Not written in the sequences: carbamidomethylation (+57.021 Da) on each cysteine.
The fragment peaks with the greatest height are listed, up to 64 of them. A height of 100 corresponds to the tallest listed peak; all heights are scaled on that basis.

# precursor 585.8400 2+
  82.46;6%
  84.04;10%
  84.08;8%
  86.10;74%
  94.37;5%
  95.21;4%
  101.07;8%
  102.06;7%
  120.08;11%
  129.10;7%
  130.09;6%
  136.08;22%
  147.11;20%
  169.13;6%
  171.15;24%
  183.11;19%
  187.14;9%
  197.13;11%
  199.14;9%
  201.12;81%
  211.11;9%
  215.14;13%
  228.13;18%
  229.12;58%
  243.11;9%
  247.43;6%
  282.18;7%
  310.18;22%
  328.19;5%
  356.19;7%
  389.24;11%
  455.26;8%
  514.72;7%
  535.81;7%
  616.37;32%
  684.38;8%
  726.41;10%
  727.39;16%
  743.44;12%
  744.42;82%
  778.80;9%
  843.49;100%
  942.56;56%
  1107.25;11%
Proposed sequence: EVVVQNILEK - very high
Calculated monoisotopic mass: 1169.6656 Da
Bonds covered: 6 of 9
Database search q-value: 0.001
Residues the ladder does not order: E1-V2, N6-I7, L8-E9
Peak annotations:
* 84.04 = immonium E-H2O
* 84.08 = immonium K-NH3
* 86.10 = immonium L/I
* 101.07 = immonium Q
* 102.06 = a(1)
* 129.10 = y(1)-H2O
* 130.09 = y(1)-NH3
* 147.11 = y(1)
* 171.15 = VV-CO internal
* 199.14 = VV internal
* 201.12 = a(2)
* 211.11 = b(2)-H2O
* 228.13 = VQ internal
* 229.12 = b(2)
* 243.11 = QN internal
* 310.18 = b(3)-H2O
* 328.19 = b(3)
* 356.19 = QNI internal
* 389.24 = y(3)
* 455.26 = VQNI internal
* 616.37 = y(5)
* 726.41 = y(6)-H2O
* 727.39 = y(6)-NH3
* 744.42 = y(6)
* 843.49 = y(7)
* 942.56 = y(8)

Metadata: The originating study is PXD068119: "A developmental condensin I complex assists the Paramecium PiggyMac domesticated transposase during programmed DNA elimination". The sample derives from Paramecium tetraurelia. Proximity-labelled proteins separated in gel; plugs destained, reduced (DTT), alkylated (IAA), trypsin digested, ZipTip desalted; nano-LC C18 98-min gradient on Q Exactive Plus, positive mode, Top20 HCD DDA. Digested with trypsin.